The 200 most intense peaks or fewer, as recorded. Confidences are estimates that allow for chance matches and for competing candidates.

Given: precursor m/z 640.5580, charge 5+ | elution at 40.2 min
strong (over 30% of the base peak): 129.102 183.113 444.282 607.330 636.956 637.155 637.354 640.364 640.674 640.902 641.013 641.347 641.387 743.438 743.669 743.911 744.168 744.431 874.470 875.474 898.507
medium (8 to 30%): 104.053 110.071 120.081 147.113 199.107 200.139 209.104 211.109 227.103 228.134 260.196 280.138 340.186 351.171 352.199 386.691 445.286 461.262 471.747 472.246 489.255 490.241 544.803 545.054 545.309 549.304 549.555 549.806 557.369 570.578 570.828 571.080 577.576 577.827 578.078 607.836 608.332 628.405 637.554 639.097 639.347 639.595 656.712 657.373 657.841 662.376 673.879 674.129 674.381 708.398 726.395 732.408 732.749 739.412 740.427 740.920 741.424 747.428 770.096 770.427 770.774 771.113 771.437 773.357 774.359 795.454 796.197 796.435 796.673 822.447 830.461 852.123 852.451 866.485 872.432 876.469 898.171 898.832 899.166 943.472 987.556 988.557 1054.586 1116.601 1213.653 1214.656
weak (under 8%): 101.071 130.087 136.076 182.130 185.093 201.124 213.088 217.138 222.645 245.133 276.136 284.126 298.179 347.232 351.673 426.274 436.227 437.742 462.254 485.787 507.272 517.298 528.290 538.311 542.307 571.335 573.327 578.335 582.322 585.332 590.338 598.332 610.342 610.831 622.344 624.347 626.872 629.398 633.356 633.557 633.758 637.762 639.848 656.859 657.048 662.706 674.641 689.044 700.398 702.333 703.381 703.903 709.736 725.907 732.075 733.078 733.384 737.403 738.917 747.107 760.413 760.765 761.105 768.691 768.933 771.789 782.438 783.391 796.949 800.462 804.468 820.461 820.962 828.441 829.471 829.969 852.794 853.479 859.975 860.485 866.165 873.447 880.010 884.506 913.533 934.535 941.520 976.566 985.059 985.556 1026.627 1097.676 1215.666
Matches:
- QVAAHPDAVALIVRSEKVTPEIMDALPSLK: 99%
Theoretical neutral mass: 3197.7482 Da | Precursor error: +1.7 ppm | Cleavages seen: 16 of 29 | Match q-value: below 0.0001 | Protein: D-3-phosphoglycerate dehydrogenase (Amuc_0705, B2UQ07) | Location: 36-65 | Organism: Akkermansia muciniphila | Observed mass: 3197.754 Da
Matched peaks:
147.113: y1
260.196: y2
347.232: y3
444.282: y4
222.645: y4(2+)
557.369: y5
628.405: y6
743.438: y7
874.470: y8
437.742: y8(2+)
987.556: y9
1116.601: y10
1213.653: y11
607.330: y11(2+)
771.437: y14(2+)
747.107: y20(3+)
770.774: y21(3+)
898.171: y25(3+)
228.134: b2
507.272: b5
129.102: y1-H2O
130.087: y1-NH3
426.274: y4-H2O
726.395: y7-NH3
598.332: y11-H2O(2+)
1054.586: y19-H2O(2+)
211.109: b2-NH3
352.199: b4-H2O
489.255: b5-H2O
490.241: b5-NH3
245.133: b5-H2O(2+)
702.333: b7-NH3
351.171: b7-H2O(2+)
773.357: b8-NH3
386.691: b8-H2O(2+)
872.432: b9-NH3
436.227: b9-H2O(2+)
943.472: b10-NH3
471.747: b10-H2O(2+)
528.290: b11-H2O(2+)
820.461: b16-H2O(2+)
884.506: b17-H2O(2+)
934.535: b18-NH3(2+)
985.059: b19-NH3(2+)
101.071: a1
200.139: a2
636.956: prec-H2O(5+)
637.155: prec-NH3(5+)
183.113: VT-H2O internal
185.093: PS internal
199.107: TP internal
201.124: VT internal
209.104: AH internal
213.088: PD internal
227.103: PE internal
284.126: PDA internal
298.179: VTP internal
340.186: PEI internal
104.053: M immonium
110.071: H immonium
351.673: b7-H2O(2+) iso1
445.286: y4 iso1
472.246: b10-H2O(2+) iso1
607.836: y11(2+) iso1
608.332: y11(2+) iso2
637.354: prec-NH3(5+) iso1
637.554: prec-NH3(5+) iso2
771.113: y21(3+) iso1
774.359: b8-NH3 iso1
820.962: b16-H2O(2+) iso1
875.474: y8 iso1
898.507: y25(3+) iso1
985.556: b19-NH3(2+) iso1
988.557: y9 iso1
1214.656: y11 iso1
1215.666: y11 iso2

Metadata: Species: Akkermansia muciniphila ATCC BAA-835. Conditions of this sample: strain: MucT (ATCC BAA-835); material: cells; medium: basal medium; treatment: vehicle control; time: 21 h. Peptides were produced with trypsin as the protease. How were the spectra acquired? On Orbitrap Exploris 480, using HCD.